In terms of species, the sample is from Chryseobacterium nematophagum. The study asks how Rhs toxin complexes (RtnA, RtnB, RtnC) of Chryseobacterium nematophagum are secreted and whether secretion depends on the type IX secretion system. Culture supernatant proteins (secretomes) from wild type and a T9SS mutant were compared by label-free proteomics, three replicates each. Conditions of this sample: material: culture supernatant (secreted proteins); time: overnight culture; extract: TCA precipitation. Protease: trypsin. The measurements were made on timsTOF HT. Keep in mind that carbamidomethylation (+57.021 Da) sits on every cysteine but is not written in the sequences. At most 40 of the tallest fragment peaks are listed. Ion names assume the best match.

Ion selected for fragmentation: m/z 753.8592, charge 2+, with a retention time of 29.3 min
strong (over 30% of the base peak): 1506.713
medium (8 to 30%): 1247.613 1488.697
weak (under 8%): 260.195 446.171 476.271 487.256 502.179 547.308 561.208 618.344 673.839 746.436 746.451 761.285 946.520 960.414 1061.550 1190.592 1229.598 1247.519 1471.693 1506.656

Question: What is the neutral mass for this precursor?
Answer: It comes to 1505.704 Da, via (m/z − 1.00728) × 2.

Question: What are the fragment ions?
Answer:
  260.20 y2 +LK
  476.27 y4 +SE
  547.31 y5 +A
  618.34 y6 +A
  746.44 y7 +K
  946.52 y9 +AE
  1061.55 y10 +D
  1190.59 y11 +E
  1247.61 y12 +G
  673.84 y13++ +V
  446.17 b4
  561.21 b5 +D
  761.29 b7 +AE
  960.41 b9 +KA
  1247.52 b12 +ASE
  1229.60 y12-H2O
  1506.71 prec

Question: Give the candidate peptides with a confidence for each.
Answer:
* CVGEDAEKAASELK (firm)